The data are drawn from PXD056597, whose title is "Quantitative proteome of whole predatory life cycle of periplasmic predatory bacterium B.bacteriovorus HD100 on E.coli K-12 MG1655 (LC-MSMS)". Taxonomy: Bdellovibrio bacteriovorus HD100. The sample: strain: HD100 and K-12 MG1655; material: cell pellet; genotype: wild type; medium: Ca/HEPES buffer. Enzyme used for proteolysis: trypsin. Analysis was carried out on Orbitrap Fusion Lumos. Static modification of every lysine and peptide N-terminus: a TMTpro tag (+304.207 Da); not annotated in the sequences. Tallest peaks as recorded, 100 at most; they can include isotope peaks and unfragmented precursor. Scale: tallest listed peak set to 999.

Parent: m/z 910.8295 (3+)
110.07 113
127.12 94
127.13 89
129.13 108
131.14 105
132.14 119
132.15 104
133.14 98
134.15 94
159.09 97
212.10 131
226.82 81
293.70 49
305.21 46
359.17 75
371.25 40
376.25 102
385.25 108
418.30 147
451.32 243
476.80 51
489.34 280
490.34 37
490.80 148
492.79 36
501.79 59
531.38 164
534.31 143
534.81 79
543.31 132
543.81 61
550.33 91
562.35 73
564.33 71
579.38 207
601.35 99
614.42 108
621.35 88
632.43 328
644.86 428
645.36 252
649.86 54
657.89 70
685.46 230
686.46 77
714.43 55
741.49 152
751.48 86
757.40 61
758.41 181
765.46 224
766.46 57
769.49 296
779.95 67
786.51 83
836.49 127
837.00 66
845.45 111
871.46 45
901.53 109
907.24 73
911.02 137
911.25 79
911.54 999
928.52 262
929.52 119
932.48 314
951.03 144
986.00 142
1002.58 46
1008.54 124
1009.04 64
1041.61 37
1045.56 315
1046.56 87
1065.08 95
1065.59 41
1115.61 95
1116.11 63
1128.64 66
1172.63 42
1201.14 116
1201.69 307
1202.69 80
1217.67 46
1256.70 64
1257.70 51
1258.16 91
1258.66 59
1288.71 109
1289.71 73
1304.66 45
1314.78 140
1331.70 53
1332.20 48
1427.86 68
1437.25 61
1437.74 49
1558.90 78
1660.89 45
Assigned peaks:
mz,ion
127.12,tag reporter
127.13,tag reporter
129.13,tag reporter
131.14,tag reporter
132.14,tag reporter
132.15,tag reporter
133.14,tag reporter
134.15,tag reporter
159.09,immonium W
305.21,tag ion
376.25,b1
451.32,y1
489.34,b2
490.34,b2 iso1
562.35,y2-NH3
579.38,y2
685.46,b4
686.46,b4 iso1
757.40,y10++
765.46,y3
766.46,y3 iso1
786.51,b5
901.53,b6
928.52,y4
929.52,y4 iso1
1002.58,b7
1041.61,y5
1128.64,y6
1217.67,b9
1256.70,y8
1257.70,y8 iso1
1288.71,b10
1289.71,b10 iso1
Possible sequences: {"ALPVTDTTNAWGASIYWQK": "high, 99%"}
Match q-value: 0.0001
Protein: VWFA domain-containing protein (Bd0625, Q6MQ58)
Protein positions: 132-150
Protein's organism: Bdellovibrio bacteriovorus
Neutral mass: 2729.467 Da